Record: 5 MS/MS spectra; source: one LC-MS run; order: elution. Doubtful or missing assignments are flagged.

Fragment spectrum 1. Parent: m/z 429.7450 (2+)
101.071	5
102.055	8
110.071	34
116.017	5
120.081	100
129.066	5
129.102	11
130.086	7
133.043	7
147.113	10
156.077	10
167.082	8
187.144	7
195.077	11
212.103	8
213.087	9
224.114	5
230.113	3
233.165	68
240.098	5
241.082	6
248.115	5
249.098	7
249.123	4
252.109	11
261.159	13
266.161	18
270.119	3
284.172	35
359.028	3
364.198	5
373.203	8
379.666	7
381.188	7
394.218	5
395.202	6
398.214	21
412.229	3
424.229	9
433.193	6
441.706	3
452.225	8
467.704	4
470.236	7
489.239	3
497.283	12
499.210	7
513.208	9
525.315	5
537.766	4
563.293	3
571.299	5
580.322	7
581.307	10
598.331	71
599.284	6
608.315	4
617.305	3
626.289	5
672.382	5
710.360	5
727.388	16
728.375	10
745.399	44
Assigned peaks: 147.113 (y1 +K); 284.172 (y2 +H); 398.214 (y3 +N); 497.283 (y4 +V); 598.331 (y5 +T); 745.399 (y6 +F); 373.203 (y6++); 261.159 (b2 +IF); 129.102 (y1-H2O); 130.086 (y1-NH3); 266.161 (y2-H2O); 381.188 (y3-NH3); 580.322 (y5-H2O); 581.307 (y5-NH3); 727.388 (y6-H2O); 728.375 (y6-NH3); 364.198 (y6-H2O++); 233.165 (a2); 224.114 (int. NH-CO); 249.123 (int. FT); 252.109 (int. NH); 452.225 (int. TVNH); 110.071 (imm. H); 120.081 (imm. F)
Likeliest peptide: IFTVNHK
Confidence in the match: firm, 99%
Error: -0.6 ppm
Intensity explained: 70%
Bonds covered: 6 of 6

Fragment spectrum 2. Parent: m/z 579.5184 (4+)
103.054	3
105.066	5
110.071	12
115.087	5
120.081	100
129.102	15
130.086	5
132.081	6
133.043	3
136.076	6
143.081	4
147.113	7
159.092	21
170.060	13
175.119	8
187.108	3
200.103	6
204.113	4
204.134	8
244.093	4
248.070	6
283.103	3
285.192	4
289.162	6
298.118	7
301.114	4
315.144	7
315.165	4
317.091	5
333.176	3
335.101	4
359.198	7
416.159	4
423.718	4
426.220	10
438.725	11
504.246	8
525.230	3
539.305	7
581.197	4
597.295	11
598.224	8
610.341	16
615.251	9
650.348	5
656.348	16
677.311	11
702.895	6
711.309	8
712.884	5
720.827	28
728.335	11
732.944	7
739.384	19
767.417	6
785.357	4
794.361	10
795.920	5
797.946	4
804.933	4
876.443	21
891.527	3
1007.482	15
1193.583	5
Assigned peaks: 175.119 (y1 +R); 289.162 (y2 +N); 426.220 (y3 +H); 539.305 (y4 +L); 610.341 (y5 +A); 739.384 (y6 +E); 876.443 (y7 +H); 438.725 (y7++); 1007.482 (y8 +M); 504.246 (y8++); 1193.583 (y10 +SV); 597.295 (y10++); 677.311 (y11++ +C[Carbamidomethyl]); 720.827 (y12++ +S); 794.361 (y13++ +F); 315.144 (b2 +WQ); 615.251 (b5 +QGN[Deamidated]); 728.335 (b6 +I); 785.357 (y13-H2O++); 298.118 (b2-NH3); 598.224 (b5-NH3); 711.309 (b6-NH3); 187.108 (int. SV); 248.070 (int. SC[Carbamidomethyl]); 301.114 (int. QGN[Deamidated]); 317.091 (int. SC[Carbamidomethyl]S-H2O); 335.101 (int. SC[Carbamidomethyl]S); 110.071 (imm. H); 120.081 (imm. F); 133.043 (imm. C(cam)); 159.092 (imm. W)
Likeliest peptide: WQQGN[Deamidated]IFSC[Carbamidomethyl]SVMHEALHNR
Confidence in the match: tentative, 55%
Also possible: WQQ[Deamidated]GNIFSC[Carbamidomethyl]SVMHEALHNR - tentative, 40%

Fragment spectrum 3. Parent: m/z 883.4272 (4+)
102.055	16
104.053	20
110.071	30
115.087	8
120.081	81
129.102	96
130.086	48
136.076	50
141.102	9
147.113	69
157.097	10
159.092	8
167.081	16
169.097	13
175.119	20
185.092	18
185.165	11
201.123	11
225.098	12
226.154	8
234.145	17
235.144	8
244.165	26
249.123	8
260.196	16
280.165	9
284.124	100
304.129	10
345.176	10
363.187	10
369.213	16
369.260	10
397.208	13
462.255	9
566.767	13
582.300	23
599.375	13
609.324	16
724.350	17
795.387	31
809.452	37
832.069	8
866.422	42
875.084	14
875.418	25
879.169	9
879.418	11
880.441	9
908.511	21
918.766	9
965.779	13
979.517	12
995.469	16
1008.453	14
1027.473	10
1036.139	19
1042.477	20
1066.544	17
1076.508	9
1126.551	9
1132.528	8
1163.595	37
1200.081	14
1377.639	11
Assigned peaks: 147.113 (y1 +K); 260.196 (y2 +L); 880.441 (y7); 995.469 (y8 +D); 1132.528 (y9 +H); 566.767 (y9++); 1126.551 (b20++); 1200.081 (b21++ +F); 1008.453 (b26+++); 129.102 (y1-H2O); 130.086 (y1-NH3); 879.169 (precursor-NH3++++); 369.260 (int. RLV); 102.055 (imm. E); 104.053 (imm. M); 110.071 (imm. H); 120.081 (imm. F); 879.418 (precursor-NH3++++ isotope)
Likeliest peptide: DDNPNLPRLVRPEVDVM[Oxidation]CTAFHDNEETFLK
Confidence in the match: tentative, 55%

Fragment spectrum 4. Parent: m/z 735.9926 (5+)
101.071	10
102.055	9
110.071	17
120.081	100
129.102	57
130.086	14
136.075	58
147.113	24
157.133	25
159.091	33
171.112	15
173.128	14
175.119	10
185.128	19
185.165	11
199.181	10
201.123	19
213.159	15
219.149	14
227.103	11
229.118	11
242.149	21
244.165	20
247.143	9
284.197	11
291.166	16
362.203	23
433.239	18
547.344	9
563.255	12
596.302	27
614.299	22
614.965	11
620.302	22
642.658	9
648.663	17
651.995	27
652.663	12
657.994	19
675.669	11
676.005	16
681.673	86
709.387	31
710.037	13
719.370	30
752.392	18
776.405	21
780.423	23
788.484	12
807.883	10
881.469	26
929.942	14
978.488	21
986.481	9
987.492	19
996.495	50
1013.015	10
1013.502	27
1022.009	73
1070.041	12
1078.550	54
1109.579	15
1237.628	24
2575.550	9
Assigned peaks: 147.113 (y1 +K); 291.166 (y3 +GS); 362.203 (y4 +A); 433.239 (y5 +A); 596.302 (y6 +Y); 709.387 (y7 +L); 780.423 (y8 +A); 881.469 (y9 +T); 996.495 (y10 +D); 1109.579 (y11 +L); 1237.628 (y13 +GA); 563.255 (b4); 929.942 (b16++); 620.302 (b16+++); 986.481 (b17++ +L); 657.994 (b17+++); 1022.009 (b18++ +A); 681.673 (b18+++); 1078.550 (b19++ +L); 719.370 (b19+++); 752.392 (b20+++ +V); 129.102 (y1-H2O); 130.086 (y1-NH3); 978.488 (y10-H2O); 1013.502 (b18-NH3++); 1070.041 (b19-NH3++); 101.071 (a1); 157.133 (int. LA-CO); 171.112 (int. VA); 173.128 (int. SL-CO); 185.128 (int. LA); 185.165 (int. LV-CO); 201.123 (int. SL); 213.159 (int. LV); 229.118 (int. LD); 242.149 (int. ALG); 284.197 (int. ALV); 102.055 (imm. E); 110.071 (imm. H); 136.075 (imm. Y)
Likeliest peptide: QYRN[Deamidated]GESVKLHLETDSLALVALGALDTALYAAGSK
Confidence in the match: good, 95%
Error: +3.0 ppm
Intensity explained: 70%
Bonds covered: 17 of 34

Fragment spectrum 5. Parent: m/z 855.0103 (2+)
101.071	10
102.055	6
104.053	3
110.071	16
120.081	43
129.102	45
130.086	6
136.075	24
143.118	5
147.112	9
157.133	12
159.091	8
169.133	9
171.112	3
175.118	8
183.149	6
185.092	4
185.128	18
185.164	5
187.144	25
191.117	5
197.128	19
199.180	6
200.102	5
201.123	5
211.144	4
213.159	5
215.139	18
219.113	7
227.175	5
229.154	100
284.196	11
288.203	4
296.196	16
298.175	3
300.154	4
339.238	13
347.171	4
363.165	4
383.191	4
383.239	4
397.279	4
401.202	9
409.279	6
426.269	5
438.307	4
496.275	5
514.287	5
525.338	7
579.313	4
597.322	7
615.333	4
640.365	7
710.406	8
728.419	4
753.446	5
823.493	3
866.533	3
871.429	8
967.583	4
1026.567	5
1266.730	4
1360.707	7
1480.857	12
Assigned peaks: 229.154 (y2 +PL); 215.139 (b2 +TL); 401.202 (b4 +AD); 514.287 (b5 +L); 615.333 (b6 +T); 728.419 (b7 +L); 1480.857 (b14); 211.144 (y2-H2O); 438.307 (y4-H2O); 197.128 (b2-H2O); 383.191 (b4-H2O); 496.275 (b5-H2O); 597.322 (b6-H2O); 710.406 (b7-H2O); 823.493 (b8-H2O); 187.144 (a2); 298.175 (int. SPI); 300.154 (int. LAD); 339.238 (int. PIK); 426.269 (int. SPIK)
Likeliest peptide: TLADLTLLDSPIKVPL
Confidence in the match: good, 90%
Error: +2.2 ppm
Intensity explained: 40%
Bonds covered: 6 of 15
Specificity: one end was not made by the enzyme

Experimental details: The study's record names Homo sapiens and Mycobacterium tuberculosis H37Rv. The sample was digested using trypsin. The experiment used Q Exactive HF-X as its mass spectrometer.